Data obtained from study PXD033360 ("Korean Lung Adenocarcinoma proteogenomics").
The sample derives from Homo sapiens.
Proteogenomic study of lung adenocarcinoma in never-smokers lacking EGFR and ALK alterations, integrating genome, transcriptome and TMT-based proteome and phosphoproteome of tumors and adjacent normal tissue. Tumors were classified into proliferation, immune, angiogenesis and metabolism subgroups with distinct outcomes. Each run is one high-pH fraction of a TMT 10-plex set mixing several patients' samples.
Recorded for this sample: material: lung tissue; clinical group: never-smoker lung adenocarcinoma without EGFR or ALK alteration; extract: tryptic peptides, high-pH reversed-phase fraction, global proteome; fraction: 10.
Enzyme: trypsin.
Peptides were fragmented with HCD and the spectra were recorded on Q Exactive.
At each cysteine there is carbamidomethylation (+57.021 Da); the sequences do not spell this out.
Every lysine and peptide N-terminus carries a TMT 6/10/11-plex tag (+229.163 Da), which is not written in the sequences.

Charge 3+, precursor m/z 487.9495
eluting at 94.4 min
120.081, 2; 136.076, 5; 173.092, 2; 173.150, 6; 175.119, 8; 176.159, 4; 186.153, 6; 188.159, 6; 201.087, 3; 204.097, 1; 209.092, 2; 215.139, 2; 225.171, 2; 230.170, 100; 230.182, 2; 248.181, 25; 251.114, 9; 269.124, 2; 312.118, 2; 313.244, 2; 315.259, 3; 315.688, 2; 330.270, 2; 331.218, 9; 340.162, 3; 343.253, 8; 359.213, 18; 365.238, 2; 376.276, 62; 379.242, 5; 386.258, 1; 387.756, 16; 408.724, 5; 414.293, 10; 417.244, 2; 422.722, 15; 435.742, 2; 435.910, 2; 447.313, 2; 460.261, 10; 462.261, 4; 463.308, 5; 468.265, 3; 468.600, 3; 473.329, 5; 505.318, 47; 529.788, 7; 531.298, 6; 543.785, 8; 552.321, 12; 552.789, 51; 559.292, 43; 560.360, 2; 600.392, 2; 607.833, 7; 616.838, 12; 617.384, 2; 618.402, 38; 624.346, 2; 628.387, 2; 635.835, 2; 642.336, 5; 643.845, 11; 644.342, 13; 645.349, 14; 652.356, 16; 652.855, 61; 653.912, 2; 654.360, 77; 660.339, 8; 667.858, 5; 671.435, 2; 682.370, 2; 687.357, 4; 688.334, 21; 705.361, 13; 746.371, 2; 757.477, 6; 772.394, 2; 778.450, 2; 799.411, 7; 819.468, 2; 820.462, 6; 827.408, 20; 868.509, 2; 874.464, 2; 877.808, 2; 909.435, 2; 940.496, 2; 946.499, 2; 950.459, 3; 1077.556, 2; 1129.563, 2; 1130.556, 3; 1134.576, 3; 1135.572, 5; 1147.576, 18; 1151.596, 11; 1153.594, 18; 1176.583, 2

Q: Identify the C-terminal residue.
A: It is lysine (K).

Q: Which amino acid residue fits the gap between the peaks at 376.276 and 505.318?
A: gap=129.042; residue=glutamate (E); residue mass=129.043

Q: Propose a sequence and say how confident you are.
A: EEAERLEK (0.98)

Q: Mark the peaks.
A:
- y(1), 376.276
- y(2), 505.318
- y(3), 618.402
- y(4)²⁺, 387.756
- y(7)²⁺, 552.321
- b(1), 359.213
- b(3), 559.292
- b(4), 688.334
- b(5)²⁺, 422.722
- b(7)²⁺, 543.785
- y(3)-H2O, 600.392
- y(4)-NH3, 757.477
- y(4)-NH3²⁺, 379.242
- b(5)-NH3, 827.408
- b(6)-NH3, 940.496
- a(1), 331.218
- a(2), 460.261
- a(3), 531.298
- a(4), 660.339
- intact tag, 230.170

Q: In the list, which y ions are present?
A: y1, y2, y3, y4 and y7.